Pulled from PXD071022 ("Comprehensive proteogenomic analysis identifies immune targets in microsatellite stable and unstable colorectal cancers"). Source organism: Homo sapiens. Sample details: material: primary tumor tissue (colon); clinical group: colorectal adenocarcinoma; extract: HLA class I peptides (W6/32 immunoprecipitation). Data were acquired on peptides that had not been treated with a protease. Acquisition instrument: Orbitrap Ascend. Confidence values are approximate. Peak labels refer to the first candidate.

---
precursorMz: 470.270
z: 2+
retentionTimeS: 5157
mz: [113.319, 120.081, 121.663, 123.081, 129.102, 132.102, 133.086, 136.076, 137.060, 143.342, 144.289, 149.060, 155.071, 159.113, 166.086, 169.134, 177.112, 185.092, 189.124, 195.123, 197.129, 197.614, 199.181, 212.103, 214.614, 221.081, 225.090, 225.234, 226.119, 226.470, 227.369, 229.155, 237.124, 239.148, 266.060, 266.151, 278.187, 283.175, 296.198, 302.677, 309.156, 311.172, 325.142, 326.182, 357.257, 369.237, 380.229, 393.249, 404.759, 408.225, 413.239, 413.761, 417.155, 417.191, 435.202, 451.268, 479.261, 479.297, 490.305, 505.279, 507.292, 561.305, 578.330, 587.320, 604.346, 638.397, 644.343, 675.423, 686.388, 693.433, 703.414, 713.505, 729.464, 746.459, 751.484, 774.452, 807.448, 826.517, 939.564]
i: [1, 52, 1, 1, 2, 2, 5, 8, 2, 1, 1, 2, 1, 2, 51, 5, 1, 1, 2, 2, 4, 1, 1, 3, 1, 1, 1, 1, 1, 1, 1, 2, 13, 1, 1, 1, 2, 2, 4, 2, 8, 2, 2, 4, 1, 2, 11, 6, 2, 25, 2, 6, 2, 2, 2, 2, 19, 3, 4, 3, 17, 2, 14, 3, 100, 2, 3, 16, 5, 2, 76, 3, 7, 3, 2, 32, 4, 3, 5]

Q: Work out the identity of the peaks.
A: 166.09 -> y1 +F | 237.12 -> y2 +A | 644.34 -> y6 | 197.13 -> b2 +VP | 296.20 -> b3 +V | 393.25 -> b4 +P | 490.31 -> b5 +P | 604.35 -> b6 +N | 703.41 -> b7 +V | 774.45 -> b8 +A | 278.19 -> b3-H2O | 587.32 -> b6-NH3 | 686.39 -> b7-NH3 | 169.13 -> a2 | 675.42 -> a7 | 746.46 -> a8 | 212.10 -> PN internal | 309.16 -> PPN internal | 311.17 -> PNV internal | 408.23 -> VPPN internal | 479.26 -> PPNVA internal | 505.28 -> PVPPN internal | 120.08 -> F immonium

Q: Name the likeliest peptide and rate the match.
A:
  VPVPPNVAF 99%

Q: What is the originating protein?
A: Rho guanine nucleotide exchange factor 1 (ARHGEF1, Q92888), residues 112 to 120.

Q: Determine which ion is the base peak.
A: You are looking at b6 at m/z 604.346, which corresponds to the first 6 residues (VPVPPN), charge 1+.

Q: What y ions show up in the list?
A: y1, y2 and y6.

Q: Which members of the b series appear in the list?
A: b2, b3, b4, b5, b6, b7 and b8.